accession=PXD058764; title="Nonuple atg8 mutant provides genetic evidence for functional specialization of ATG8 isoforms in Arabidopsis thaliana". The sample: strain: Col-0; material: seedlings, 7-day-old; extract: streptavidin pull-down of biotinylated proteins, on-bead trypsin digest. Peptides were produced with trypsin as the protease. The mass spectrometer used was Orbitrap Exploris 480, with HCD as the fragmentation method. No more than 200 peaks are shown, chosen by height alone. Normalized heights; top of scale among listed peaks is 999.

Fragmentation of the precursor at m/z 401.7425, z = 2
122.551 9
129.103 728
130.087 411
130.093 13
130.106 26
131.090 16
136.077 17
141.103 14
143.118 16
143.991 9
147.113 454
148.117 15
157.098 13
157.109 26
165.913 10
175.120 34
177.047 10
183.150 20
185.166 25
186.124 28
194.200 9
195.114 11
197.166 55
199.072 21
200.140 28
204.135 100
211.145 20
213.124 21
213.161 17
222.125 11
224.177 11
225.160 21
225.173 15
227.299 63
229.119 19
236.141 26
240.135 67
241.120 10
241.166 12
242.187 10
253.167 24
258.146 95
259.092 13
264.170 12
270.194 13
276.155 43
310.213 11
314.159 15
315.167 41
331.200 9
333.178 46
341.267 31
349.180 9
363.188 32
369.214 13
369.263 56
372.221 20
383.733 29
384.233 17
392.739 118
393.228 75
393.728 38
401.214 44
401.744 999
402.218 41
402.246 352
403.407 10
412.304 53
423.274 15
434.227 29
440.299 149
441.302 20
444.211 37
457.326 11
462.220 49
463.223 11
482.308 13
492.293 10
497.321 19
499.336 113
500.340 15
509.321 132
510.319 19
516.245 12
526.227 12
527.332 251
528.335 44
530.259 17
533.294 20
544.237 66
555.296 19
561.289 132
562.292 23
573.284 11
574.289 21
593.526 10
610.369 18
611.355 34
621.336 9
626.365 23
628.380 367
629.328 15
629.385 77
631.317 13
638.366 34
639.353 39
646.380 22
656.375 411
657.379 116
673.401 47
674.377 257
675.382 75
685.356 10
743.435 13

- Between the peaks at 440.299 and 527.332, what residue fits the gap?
  Between the peaks lies a gap of 87.033, matching serine (S), for which the residue mass is 87.032.

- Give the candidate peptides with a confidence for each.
  - RLVASEK (prob. 99%)

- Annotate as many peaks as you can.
  - y1, 147.113
- y2, 276.155
- y3, 363.188
- y4, 434.227
- y5, 533.294
- y6, 646.380
- b2, 270.194
- b3, 369.263
- b4, 440.299
- b5, 527.332
- b5^2, 264.170
- b6, 656.375
- y1-H2O, 129.103
- y1-NH3, 130.087
- y2-H2O, 258.146
- b2-NH3, 253.167
- b4-NH3, 423.274
- b5-H2O, 509.321
- b6-H2O, 638.366
- b6-NH3, 639.353
- a3, 341.267
- a4, 412.304
- a5, 499.336
- a6, 628.380
- p-H2O^2, 392.739
- p-NH3^2, 393.228
- p^2, 401.744
- LV-CO internal, 185.166
- LV internal, 213.161
- y1-H2O 13C, 130.106
- y1-NH3 13C, 131.090
- y1 13C, 148.117
- p-NH3^2 13C, 393.728
- p^2 13C, 402.246
- b4 13C, 441.302
- a5 13C, 500.340
- b5 13C, 528.335
- a6 13C, 629.385
- b6 13C, 657.379